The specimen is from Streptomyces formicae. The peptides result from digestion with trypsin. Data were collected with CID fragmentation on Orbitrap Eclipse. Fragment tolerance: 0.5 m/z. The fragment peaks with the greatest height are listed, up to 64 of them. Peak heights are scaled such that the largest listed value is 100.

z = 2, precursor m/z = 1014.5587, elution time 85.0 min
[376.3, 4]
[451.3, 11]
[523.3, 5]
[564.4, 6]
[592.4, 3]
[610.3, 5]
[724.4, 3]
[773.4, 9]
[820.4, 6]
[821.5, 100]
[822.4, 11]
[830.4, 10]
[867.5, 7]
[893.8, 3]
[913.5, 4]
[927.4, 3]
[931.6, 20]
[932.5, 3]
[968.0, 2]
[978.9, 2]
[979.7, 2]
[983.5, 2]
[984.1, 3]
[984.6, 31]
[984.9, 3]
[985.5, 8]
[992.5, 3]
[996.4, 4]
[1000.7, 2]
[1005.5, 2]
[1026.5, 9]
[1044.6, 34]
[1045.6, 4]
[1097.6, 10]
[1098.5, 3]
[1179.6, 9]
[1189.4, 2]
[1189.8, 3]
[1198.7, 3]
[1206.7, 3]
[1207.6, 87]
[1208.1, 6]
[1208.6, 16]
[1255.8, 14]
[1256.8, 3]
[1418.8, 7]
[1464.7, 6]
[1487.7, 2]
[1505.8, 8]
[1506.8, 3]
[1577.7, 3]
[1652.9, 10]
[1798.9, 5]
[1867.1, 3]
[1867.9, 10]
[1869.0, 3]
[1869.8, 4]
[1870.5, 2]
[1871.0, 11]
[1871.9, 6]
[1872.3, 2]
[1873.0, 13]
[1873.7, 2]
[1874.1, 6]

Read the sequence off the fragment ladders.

The uncharged mass of the precursor at m/z 1014.5587 (2+) is 2027.103 Da.

Beginning at water plus a proton (19.018), read the y ions from the C-terminus:
y1 451.3: +432.3 = K(+304.21)
y2 564.4: +113.1 = L/I
y3 724.4: +160.0 = C(+57.02)
y4 821.5: +97.1 = P
y5 984.6: +163.1 = Y
y6 1097.6: +113.0 = L/I
y7 1198.7: +101.1 = T
y8 1255.8: +57.1 = G
y9 1418.8: +163.0 = Y
y10 1505.8: +87.0 = S
y11 1652.9: +147.1 = F
MH+ - last y ion: 375.2 = A with the terminal +304.21

b series | from N-terminus | start H+ (1.007):
b1 376.3: +375.3 = A with the terminal +304.21
b2 523.3: +147.0 = F
b3 610.3: +87.0 = S
b4 773.4: +163.1 = Y
b5 830.4: +57.0 = G
b6 931.6: +101.2 = T
b7 1044.6: +113.0 = L/I
b8 1207.6: +163.0 = Y
b10 1464.7: +257.1 = a gap consistent with A + W, or C(+57.02) + P, or E + Q, or R + T
b11 1577.7: +113.0 = L/I
How far from the last b ion to MH+ minus water? 432.4 = K(+304.21)

The matching peptide is (tmtpro)-AFSYGTLYPC(cam)LK(tmtpro); 2027.105 Da is its calculated mass. These steps cannot tell L from I.

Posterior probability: 0.99
Annotated peaks:
451.3: y1 +K(tmtpro)
564.4: y2 +L
724.4: y3 +C(cam)
821.5: y4 +P
984.6: y5 +Y
1097.6: y6 +L
1198.7: y7 +T
1255.8: y8 +G
1418.8: y9 +Y
1505.8: y10 +S
1652.9: y11 +F
376.3: b1 +(tmtpro)-A
523.3: b2 +F
610.3: b3 +S
773.4: b4 +Y
830.4: b5 +G
931.6: b6 +T
1044.6: b7 +L
1207.6: b8 +Y
1464.7: b10 +PC(cam)
1577.7: b11 +L
1487.7: y10-18
592.4: b3-18
913.5: b6-18
1026.5: b7-18
1179.6: a8
822.4: y4 isotope
932.5: b6 isotope
1045.6: b7 isotope
1098.5: y6 isotope
1256.8: y8 isotope
1506.8: y10 isotope